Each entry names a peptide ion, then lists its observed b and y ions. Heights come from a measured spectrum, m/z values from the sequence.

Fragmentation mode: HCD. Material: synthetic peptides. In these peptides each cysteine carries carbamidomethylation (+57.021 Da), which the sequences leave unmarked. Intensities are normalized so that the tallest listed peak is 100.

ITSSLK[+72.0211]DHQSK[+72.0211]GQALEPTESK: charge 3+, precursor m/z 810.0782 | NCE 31
```text
#1 147.113 71.0 = y1
#2 215.139 41.9 = b2
#3 234.145 14.0 = y2
#4 302.171 10.0 = b3
#5 363.187 13.2 = y3
#6 501.759 3.0 = y9^2
#7 561.288 100.0 = y5
#8 630.328 0.9 = y11^2
#9 685.352 1.4 = b11^2
#10 690.330 15.8 = y6
#11 702.403 15.3 = b6
#12 803.415 22.3 = y7
#13 806.402 11.0 = y14^2
#14 813.410 15.6 = b14^2
#15 817.430 1.2 = b7
#16 863.916 21.8 = y15^2
#17 874.452 29.4 = y8
#18 934.473 1.9 = b16^2
#19 963.974 19.5 = y16^2
#20 1002.510 1.8 = y9
#21 1020.516 85.1 = y17^2
#22 1059.532 18.8 = y10
#23 1064.032 7.8 = y18^2
#24 1107.548 32.2 = y19^2
#25 1158.072 6.8 = y20^2
#26 1169.580 11.2 = b10
#27 1259.648 13.1 = y11
#28 1346.680 2.4 = y12
#29 1369.696 3.4 = b11
#30 1426.717 6.9 = b12
#31 1625.813 7.3 = b14
#32 1867.940 3.1 = b16
```

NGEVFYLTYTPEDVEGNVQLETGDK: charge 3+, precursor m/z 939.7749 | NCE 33
```text
#1 147.113 20.1 = y1
#2 172.072 32.9 = b2
#3 262.140 6.6 = y2
#4 301.114 100.0 = b3
#5 319.161 11.0 = y3
#6 400.183 17.8 = b4
#7 420.209 34.2 = y4
#8 547.251 6.9 = b5
#9 549.251 17.6 = y5
#10 662.336 14.2 = y6
#11 710.314 6.1 = b6
#12 790.394 18.0 = y7
#13 815.384 10.6 = y15^2
#14 889.463 13.1 = y8
#15 1060.527 38.3 = y10
#16 1189.570 25.0 = y11
#17 1288.638 7.7 = y12
#18 1403.665 11.4 = y13
#19 1629.760 11.3 = y15
```

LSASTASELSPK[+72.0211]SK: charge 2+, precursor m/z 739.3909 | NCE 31
```text
#1 147.113 12.7 = y1
#2 201.123 58.3 = b2
#3 234.145 13.1 = y2
#4 272.160 11.2 = b3
#5 359.193 18.9 = b4
#6 430.740 0.8 = y7^2
#7 434.261 4.7 = y3
#8 460.240 1.2 = b5
#9 474.256 1.2 = y8^2
#10 531.277 5.3 = b6
#11 531.314 100.0 = y4
#12 560.298 0.6 = y10^2
#13 618.309 0.5 = b7
#14 618.346 59.9 = y5
#15 639.333 1.1 = y12^2
#16 682.849 1.9 = y13^2
#17 731.430 32.7 = y6
#18 747.352 2.7 = b8
#19 860.436 0.9 = b9
#20 860.472 27.7 = y7
#21 947.504 88.4 = y8
#22 1018.542 41.7 = y9
#23 1044.521 1.9 = b11
#24 1119.589 33.2 = y10
#25 1206.621 25.3 = y11
#26 1244.637 0.5 = b12
#27 1277.658 10.9 = y12
#28 1364.690 5.6 = y13
```

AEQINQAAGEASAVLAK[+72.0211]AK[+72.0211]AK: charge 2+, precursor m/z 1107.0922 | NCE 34
```text
#1 147.113 14.2 = y1
#2 201.087 34.4 = b2
#3 218.150 13.6 = y2
#4 329.146 100.0 = b3
#5 418.266 33.9 = y3
#6 442.230 20.2 = b4
#7 489.303 42.8 = y4
#8 684.331 13.5 = b6
#9 689.419 28.6 = y5
#10 755.368 10.2 = b7
#11 760.456 41.5 = y6
#12 873.540 23.5 = y7
#13 972.609 10.0 = y8
#14 1043.646 12.6 = y9
#15 1130.678 13.4 = y10
#16 1201.715 15.9 = y11
#17 1387.779 24.5 = y13
#18 1458.816 16.5 = y14
#19 1529.853 10.1 = y15
```

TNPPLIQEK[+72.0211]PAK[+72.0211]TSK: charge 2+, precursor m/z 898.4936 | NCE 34
```text
#1 147.113 5.6 = y1
#2 216.098 17.1 = b2
#3 234.145 7.3 = y2
#4 335.193 7.4 = y3
#5 452.261 2.0 = y7^2
#6 535.309 4.8 = y4
#7 636.372 2.0 = b6
#8 703.398 32.0 = y6
#9 742.422 8.8 = y12^2
#10 790.948 100.0 = y13^2
#11 903.515 9.7 = y7
#12 1032.557 8.8 = y8
#13 1160.616 9.5 = y9
#14 1273.700 9.8 = y10
#15 1386.784 3.9 = y11
#16 1483.837 9.9 = y12
#17 1580.889 2.2 = y13
```

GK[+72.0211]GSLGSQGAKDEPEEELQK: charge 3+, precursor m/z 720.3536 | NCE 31
```text
#1 138.089 2.2 = y2^2
#2 147.113 45.5 = y1
#3 258.145 89.7 = b2
#4 259.153 11.9 = y4^2
#5 275.171 13.8 = y2
#6 315.166 21.7 = b3
#7 330.172 25.6 = b7^2
#8 388.255 6.8 = y3
#9 402.198 6.5 = b4
#10 422.712 0.8 = b9^2
#11 436.722 2.0 = y7^2
#12 458.230 14.2 = b10^2
#13 501.243 5.9 = y8^2
#14 517.298 6.5 = y4
#15 522.278 6.9 = b11^2
#16 572.304 2.7 = b6
#17 644.312 1.6 = b13^2
#18 646.341 0.6 = y5
#19 658.322 8.0 = y11^2
#20 659.336 8.2 = b7
#21 686.833 6.9 = y12^2
#22 757.360 4.2 = b15^2
#23 794.378 23.5 = y14^2
#24 822.889 32.7 = y15^2
#25 872.436 13.5 = y7
#26 879.431 20.3 = y16^2
#27 922.947 14.5 = y17^2
#28 942.945 18.5 = b18^2
#29 951.458 100.0 = y18^2
#30 1001.479 5.1 = y8
#31 1116.505 10.7 = y9
#32 1244.600 5.2 = y10
#33 1315.638 1.1 = y11
#34 1372.659 6.1 = y12
#35 1644.771 4.0 = y15
#36 1757.855 0.5 = y16
#37 1884.882 1.1 = b18
```

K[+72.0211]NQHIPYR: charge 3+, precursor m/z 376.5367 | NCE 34
```text
#1 175.119 100.0 = y1
#2 218.121 5.7 = y3^2
#3 315.166 14.8 = b2
#4 338.182 8.7 = y2
#5 435.235 56.0 = y3
#6 443.225 13.9 = b3
#7 548.319 9.7 = y4
#8 580.284 4.9 = b4
#9 685.378 6.8 = y5
```

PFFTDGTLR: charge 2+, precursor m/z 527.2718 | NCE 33
```text
#1 175.119 100.0 = y1
#2 245.128 72.4 = b2
#3 288.203 38.5 = y2
#4 446.272 81.2 = y4
#5 561.299 17.6 = y5
#6 662.347 38.6 = y6
#7 809.415 82.7 = y7
#8 956.484 25.2 = y8
```

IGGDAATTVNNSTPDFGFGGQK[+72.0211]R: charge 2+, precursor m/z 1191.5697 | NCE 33
```text
#1 175.119 23.1 = y1
#2 228.134 7.1 = b3
#3 343.161 11.9 = b4
#4 560.315 14.6 = y4
#5 617.337 26.8 = y5
#6 764.405 7.8 = y6
#7 821.426 23.4 = y7
#8 968.495 64.1 = y8
#9 1014.485 8.0 = b11
#10 1083.522 9.3 = y9
#11 1180.575 100.0 = y10
#12 1281.622 15.4 = y11
#13 1368.654 18.7 = y12
#14 1482.697 31.0 = y13
#15 1596.740 29.9 = y14
#16 1695.808 18.6 = y15
#17 1796.856 8.3 = y16
```